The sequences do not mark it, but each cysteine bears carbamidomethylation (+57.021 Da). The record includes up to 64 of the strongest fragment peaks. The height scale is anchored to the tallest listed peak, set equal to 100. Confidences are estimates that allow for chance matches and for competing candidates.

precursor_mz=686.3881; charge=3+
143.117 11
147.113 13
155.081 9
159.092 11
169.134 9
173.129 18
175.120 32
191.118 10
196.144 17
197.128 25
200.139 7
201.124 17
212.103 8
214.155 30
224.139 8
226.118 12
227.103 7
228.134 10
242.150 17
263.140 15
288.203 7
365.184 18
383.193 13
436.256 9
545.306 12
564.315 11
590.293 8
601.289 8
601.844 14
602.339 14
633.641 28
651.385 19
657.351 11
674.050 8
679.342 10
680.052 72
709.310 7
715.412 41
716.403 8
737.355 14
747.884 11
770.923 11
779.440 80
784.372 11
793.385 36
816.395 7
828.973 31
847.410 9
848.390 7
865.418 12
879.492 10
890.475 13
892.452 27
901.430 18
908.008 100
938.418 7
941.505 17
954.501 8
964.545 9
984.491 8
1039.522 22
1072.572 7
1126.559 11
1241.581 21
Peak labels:
- int. TV-CO, 173.129
- y1, 175.120
- int. VQ-CO, 200.139
- int. TV, 201.124
- a2, 214.155
- b2-H2O, 224.139
- int. VQ, 228.134
- b2, 242.150
- b4-NH3, 383.193
- y9++, 545.306
- y10++, 601.844
- y11++, 651.385
- precursor-H2O+++, 680.052
- y12++, 715.412
- y13-NH3++, 770.923
- y13++, 779.440
- y14++, 828.973
- y15++, 879.492
- y16++, 908.008
- y17++, 964.545
- y9-NH3, 1072.572
Interpretation: QLGTVQQVISERVTQLTR picked at isotope +1
Match confidence: 90%
Modified residues: none
Chemical formula: C87H154N28O29
Explained intensity: 50%
Observed mass: 2056.142 Da (M+1 peak)
Order not fixed by the main ion series: S10-T17

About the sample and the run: Sample: Homo sapiens. Digested with trypsin. Ions fragmented via HCD.